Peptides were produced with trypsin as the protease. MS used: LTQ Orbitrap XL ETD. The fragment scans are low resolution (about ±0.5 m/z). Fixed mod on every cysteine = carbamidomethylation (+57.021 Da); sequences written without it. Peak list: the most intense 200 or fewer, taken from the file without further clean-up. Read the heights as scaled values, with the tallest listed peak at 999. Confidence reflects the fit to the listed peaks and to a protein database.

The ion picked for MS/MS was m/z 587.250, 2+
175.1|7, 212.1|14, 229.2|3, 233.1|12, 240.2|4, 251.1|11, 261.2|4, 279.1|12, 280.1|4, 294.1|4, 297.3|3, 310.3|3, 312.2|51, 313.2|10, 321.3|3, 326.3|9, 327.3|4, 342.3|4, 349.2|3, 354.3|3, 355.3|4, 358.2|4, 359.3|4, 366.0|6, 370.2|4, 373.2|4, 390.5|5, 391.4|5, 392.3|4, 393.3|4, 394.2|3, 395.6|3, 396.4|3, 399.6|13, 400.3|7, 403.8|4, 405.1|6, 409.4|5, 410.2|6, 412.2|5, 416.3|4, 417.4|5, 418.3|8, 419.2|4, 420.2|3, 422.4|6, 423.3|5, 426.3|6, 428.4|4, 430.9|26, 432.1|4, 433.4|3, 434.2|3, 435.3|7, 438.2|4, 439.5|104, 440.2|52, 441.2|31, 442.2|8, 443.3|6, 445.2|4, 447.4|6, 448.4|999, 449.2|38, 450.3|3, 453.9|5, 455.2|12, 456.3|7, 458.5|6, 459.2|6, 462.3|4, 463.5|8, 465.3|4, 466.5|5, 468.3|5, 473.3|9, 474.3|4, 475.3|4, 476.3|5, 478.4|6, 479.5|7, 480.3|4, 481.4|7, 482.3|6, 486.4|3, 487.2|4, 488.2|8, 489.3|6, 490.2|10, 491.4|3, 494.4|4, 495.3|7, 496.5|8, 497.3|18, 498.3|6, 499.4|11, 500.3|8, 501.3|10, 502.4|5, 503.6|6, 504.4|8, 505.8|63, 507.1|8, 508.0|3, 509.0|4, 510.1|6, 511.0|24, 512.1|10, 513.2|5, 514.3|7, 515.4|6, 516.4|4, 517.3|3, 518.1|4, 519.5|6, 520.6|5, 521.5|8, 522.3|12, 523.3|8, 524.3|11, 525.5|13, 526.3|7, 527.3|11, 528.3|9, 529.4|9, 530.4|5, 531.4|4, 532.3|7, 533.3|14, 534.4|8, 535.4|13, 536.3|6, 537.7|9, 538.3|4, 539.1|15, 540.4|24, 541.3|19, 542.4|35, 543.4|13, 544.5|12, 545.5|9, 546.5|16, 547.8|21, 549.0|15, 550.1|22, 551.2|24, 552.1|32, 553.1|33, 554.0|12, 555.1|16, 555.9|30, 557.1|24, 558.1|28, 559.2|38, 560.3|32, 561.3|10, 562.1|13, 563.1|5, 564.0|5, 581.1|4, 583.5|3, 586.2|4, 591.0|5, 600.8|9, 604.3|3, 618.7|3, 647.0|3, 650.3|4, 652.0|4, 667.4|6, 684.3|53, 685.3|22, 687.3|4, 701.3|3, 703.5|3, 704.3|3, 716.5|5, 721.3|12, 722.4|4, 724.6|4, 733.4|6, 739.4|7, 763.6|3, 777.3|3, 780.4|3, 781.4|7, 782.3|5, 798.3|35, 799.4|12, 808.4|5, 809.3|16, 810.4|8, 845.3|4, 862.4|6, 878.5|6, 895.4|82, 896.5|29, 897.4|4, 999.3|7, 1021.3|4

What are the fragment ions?
y2 312.2, y7-H2O++ 439.5, y3 441.2, y3 iso1 442.2, y7++ 448.4, y8++ 505.8, y5 684.3, y5 iso1 685.3, y6 798.3, y6 iso1 799.4, y7 895.4, y7 iso1 896.5

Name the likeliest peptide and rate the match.
YDPNNEEHR 99%

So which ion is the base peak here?
That peak, m/z 448.4, is y7++: the last 7 residues (PNNEEHR), charge 2+.

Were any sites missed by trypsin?
Zero missed sites.

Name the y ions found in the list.
y2, y3, y5, y6, y7 and y8.